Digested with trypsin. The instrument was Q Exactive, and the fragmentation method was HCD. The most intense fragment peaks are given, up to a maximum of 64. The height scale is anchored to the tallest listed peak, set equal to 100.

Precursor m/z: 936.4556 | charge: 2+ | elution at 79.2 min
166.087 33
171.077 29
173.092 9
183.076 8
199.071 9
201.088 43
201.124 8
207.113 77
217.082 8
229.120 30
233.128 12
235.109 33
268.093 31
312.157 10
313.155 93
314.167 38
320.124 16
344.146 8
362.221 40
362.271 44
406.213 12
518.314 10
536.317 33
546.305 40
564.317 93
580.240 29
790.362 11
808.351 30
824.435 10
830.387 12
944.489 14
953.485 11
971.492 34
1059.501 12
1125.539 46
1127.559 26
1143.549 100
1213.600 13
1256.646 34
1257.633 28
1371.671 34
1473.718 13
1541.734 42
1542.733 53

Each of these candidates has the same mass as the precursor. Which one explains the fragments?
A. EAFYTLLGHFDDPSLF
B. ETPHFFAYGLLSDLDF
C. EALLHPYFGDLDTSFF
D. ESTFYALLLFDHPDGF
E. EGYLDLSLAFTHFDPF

Answer: C
b and y ions matched in the spectrum: 2 for A, 2 for B, 10 for C, 2 for D and 1 for E.

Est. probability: 99%
Fragment annotation:
1143.55  b10
313.16  y2
564.32  b5
207.11  internal-SF-CO
1542.73  b14-H2O 13C
1125.54  b10-H2O
201.09  b2
1541.73  b14-H2O
546.31  b5-H2O
314.17  b3
1371.67  b12
971.49  b8
1256.65  b11
166.09  y1
536.32  a5
235.11  internal-SF
229.12  internal-DL
580.24  internal-PYFGD
320.12  internal-FGD
953.49  b8-H2O
824.44  b7
199.07  internal-DT-H2O
173.09  a2
183.08  b2-H2O
201.12  internal-DL-CO
344.15  internal-DLD
217.08  internal-DT